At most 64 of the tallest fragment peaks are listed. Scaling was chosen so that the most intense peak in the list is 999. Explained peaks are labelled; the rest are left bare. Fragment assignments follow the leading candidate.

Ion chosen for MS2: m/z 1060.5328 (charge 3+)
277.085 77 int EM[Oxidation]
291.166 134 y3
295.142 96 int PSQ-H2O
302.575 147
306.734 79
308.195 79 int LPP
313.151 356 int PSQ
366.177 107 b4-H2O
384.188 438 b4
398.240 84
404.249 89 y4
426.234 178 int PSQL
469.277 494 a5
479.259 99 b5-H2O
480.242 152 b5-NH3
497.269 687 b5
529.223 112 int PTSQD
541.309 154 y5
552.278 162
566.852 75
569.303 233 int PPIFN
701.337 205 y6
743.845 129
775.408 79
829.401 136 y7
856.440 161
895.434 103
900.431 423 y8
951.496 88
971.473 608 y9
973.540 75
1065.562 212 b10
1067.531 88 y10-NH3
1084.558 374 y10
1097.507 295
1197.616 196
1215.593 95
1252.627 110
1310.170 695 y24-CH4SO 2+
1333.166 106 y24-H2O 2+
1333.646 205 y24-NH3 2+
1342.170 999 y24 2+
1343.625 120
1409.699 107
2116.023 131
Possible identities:
#1 APSQLPPIFNPTSQDIEM[Oxidation]LLAAQC[Carbamidomethyl]HLGSK | very likely
Modified residues: oxidation on M18 and carbamidomethylation on C24
Elemental formula: C139H223N37O44S2
Theoretical neutral mass: 3178.5791 Da
Error: -0.8 ppm
Explained intensity: 77%
Organism: Aspergillus brasiliensis
Neutral mass: 3178.577 Da

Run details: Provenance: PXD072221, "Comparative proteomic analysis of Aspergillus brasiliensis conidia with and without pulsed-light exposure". Species of origin: Aspergillus brasiliensis CBS 101740. Proteins briefly migrated in SDS-PAGE, excised as a single band, cysteines alkylated, trypsin digested; label-free LC-MS/MS on a Q Exactive HF. Sample conditions: strain: CBS 101740; material: conidia; treatment: pulsed light; dose: 1.24 J/cm2. The proteins were cleaved with trypsin. Source instrument: Q Exactive HF.